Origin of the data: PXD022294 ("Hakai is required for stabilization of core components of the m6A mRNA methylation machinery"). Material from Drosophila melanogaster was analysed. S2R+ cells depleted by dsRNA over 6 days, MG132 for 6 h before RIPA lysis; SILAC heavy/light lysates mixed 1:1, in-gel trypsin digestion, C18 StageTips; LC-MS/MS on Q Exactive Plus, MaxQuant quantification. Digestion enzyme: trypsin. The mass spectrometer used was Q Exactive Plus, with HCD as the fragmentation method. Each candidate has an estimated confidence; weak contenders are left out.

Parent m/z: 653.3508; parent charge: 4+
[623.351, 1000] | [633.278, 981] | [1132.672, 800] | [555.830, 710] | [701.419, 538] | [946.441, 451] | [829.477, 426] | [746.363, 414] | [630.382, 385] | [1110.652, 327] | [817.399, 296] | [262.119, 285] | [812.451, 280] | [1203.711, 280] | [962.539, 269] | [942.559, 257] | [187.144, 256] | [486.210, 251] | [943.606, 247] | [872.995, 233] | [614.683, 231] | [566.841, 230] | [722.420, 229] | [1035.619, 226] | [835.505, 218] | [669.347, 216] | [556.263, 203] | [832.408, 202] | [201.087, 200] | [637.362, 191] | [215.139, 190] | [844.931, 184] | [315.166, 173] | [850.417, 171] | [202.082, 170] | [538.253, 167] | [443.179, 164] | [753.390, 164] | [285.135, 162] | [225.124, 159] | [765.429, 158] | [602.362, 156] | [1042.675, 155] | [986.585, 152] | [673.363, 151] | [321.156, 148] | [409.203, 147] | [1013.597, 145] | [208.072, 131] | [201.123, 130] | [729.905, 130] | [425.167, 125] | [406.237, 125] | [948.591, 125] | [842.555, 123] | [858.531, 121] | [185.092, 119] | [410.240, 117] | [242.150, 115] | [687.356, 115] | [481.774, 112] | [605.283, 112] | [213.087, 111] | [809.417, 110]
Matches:
- HFSNFLAEFSNIAPSLIVPHLEK | 0.99
Mods: none | Chemical formula: C123H184N30O33 | Calculated monoisotopic mass: 2609.3642 Da | Precursor mass error: +3.8 ppm | Matched intensity: 41% | Bonds covered: 13 of 22 | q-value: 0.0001 | Taxon: Drosophila melanogaster
Peak labels: b2 (285.135) | int SNI (315.166) | b7++ (409.203) | b4 (486.210) | b9-H2O++ (538.253) | y10++ (566.841) | y11++ (602.362) | a5 (605.283) | y5 (623.351) | b5 (633.278) | y6 (722.420) | b6 (746.363) | b7 (817.399) | y7 (835.505) | b8 (946.441) | y8 (948.591) | y9 (1035.619) | y10 (1132.672) | y11 (1203.711)